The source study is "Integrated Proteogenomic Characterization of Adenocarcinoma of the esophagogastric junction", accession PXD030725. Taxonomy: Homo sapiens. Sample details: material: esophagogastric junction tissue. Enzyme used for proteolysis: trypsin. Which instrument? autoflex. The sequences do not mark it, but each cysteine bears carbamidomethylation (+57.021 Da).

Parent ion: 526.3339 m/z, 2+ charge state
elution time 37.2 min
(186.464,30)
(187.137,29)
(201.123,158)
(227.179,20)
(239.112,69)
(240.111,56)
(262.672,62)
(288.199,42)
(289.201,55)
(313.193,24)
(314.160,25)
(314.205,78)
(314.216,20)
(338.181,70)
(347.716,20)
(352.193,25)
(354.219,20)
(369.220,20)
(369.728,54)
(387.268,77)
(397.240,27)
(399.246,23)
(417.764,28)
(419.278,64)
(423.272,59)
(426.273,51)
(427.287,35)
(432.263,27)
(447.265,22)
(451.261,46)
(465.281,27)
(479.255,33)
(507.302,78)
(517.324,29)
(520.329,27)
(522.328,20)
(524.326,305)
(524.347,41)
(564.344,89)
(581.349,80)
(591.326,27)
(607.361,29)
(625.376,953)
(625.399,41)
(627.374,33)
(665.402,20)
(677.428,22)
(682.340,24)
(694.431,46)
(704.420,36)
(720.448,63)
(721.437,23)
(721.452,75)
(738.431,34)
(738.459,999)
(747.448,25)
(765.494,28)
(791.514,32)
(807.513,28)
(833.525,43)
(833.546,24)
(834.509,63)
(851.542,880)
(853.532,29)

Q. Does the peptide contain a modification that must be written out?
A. No, nothing to report.

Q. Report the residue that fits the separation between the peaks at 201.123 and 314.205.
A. The spacing of 113.082 matches leucine or isoleucine (L/I), whose residue mass is 113.084.

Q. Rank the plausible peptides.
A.
  SIILTHVIR: firm, 99%

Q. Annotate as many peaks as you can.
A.
ion	m/z
b2	201.123
internal TH	239.112
y4^2	262.672
y2	288.199
y5^2	313.193
b3	314.205
internal THV	338.181
internal LTH	352.193
y6^2	369.728
y3	387.268
y7-17^2	417.764
y7^2	426.273
b4	427.287
internal LTHV	451.261
internal ILTH	465.281
y4-17	507.302
precursor-18^2	517.324
y4	524.326
y5-18	607.361
y5	625.376
b6	665.402
y6-18	720.448
y6-17	721.437
y6	738.459
y7-18	833.525
y7-17	834.509
y7	851.542

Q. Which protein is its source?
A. Engulfment and cell motility protein 1 (ELMO1, Q92556), residues 273 to 281.

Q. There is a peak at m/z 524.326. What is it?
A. Ion y4 is the peak at m/z 524.326: the last 4 residues (HVIR), charge 1+.